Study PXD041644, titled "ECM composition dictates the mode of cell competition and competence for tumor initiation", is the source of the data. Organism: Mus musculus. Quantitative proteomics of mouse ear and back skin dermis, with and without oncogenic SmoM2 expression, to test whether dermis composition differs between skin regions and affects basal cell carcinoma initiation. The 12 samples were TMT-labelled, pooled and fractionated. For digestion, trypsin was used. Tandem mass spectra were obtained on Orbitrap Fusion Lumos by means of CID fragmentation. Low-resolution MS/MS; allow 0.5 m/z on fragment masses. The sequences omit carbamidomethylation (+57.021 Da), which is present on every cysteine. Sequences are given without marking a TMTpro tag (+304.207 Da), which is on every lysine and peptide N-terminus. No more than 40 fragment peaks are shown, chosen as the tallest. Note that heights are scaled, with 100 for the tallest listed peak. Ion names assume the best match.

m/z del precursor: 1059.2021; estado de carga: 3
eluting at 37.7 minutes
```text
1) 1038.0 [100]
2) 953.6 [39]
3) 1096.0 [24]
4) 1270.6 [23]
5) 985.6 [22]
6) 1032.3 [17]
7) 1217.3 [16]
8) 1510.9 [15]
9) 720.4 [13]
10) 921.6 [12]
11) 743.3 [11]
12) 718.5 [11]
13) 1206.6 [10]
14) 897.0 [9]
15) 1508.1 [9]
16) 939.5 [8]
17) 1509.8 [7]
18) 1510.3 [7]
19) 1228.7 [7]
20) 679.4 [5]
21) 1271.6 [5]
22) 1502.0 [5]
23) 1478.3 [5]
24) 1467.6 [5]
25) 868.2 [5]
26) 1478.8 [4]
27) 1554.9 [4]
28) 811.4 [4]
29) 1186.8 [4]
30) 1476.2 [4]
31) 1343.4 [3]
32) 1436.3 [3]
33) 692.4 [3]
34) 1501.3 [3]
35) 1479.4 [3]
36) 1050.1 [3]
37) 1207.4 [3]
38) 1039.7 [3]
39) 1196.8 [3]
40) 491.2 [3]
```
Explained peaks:
y7	743.3
y10 +NGA	985.6
y13 +P[+15.9949]GD	1270.6
y16 +NGL	1554.9
y22^2	1228.7
y25^2 +TGA	1343.4
b2 +GE	491.2
b5 +TGA	720.4
b9^2	718.5
b11^2 +GE	811.4
b13^2 +NG	897.0
b14^2 +L	953.6
b17^2 +P[+15.9949]GD	1096.0
b20^2 +NGA	1217.3
b26^2	1501.3
y13 M+1	1271.6
Matches:
1. GETGAP[+15.9949]GLKGENGLP[+15.9949]GDNGAP[+15.9949]GPM[+15.9949]GPR | less likely
2. GETGAP[+15.9949]GLKGENGLP[+15.9949]GDNGAP[+15.9949]GP[+15.9949]MGPR | less likely
3. GETGAP[+15.9949]GLKGENGLP[+15.9949]GDNGAP[+15.9949]GPMGP[+15.9949]R | less likely
Positional isomers that this scan does not fully resolve.
Observed mass: 3174.584 Da